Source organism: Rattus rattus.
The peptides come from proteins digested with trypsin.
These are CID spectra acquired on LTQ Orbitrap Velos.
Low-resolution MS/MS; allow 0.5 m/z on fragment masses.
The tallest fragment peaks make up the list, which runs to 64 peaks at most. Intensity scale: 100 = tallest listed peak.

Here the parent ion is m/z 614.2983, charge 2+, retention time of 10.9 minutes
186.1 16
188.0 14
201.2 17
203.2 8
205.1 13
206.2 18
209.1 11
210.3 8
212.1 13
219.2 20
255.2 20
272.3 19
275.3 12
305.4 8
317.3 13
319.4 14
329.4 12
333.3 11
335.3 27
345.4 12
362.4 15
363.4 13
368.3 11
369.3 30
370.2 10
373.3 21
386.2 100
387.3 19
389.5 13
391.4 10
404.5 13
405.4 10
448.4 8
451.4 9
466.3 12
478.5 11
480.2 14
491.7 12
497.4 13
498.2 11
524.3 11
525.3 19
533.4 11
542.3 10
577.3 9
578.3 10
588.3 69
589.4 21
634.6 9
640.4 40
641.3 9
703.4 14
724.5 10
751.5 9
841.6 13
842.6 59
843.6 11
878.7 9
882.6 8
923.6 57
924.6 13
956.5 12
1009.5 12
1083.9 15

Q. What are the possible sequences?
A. (+304.21)-GYDSDNPR
Probability correct: 95%
Other possibilities: none in contention

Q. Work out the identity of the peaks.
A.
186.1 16 n/a
188.0 14 n/a
201.2 17 n/a
203.2 8 n/a
205.1 13 n/a
206.2 18 n/a
209.1 11 n/a
210.3 8 n/a
212.1 13 n/a
219.2 20 n/a
255.2 20 y2-NH3
272.3 19 y2
275.3 12 n/a
305.4 8 n/a
317.3 13 n/a
319.4 14 n/a
329.4 12 n/a
333.3 11 n/a
335.3 27 n/a
345.4 12 n/a
362.4 15 b1
363.4 13 n/a
368.3 11 y3-H2O
369.3 30 y3-NH3
370.2 10 y3-NH3 isotope
373.3 21 n/a
386.2 100 y3
387.3 19 y3 isotope
389.5 13 n/a
391.4 10 n/a
404.5 13 n/a
405.4 10 n/a
448.4 8 n/a
451.4 9 n/a
466.3 12 n/a
478.5 11 n/a
480.2 14 n/a
491.7 12 n/a
497.4 13 a2
498.2 11 n/a
524.3 11 n/a
525.3 19 b2
533.4 11 n/a
542.3 10 n/a
577.3 9 n/a
578.3 10 n/a
588.3 69 y5
589.4 21 y5 isotope
634.6 9 n/a
640.4 40 b3
641.3 9 b3 isotope
703.4 14 y6
724.5 10 n/a
751.5 9 n/a
841.6 13 n/a
842.6 59 b5
843.6 11 b5 isotope
878.7 9 n/a
882.6 8 n/a
923.6 57 n/a
924.6 13 n/a
956.5 12 b6
1009.5 12 n/a
1083.9 15 n/a

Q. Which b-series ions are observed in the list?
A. b1, b2, b3, b5 and b6.

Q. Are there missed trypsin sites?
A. No missed cleavages.

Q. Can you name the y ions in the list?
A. y2, y3, y5 and y6.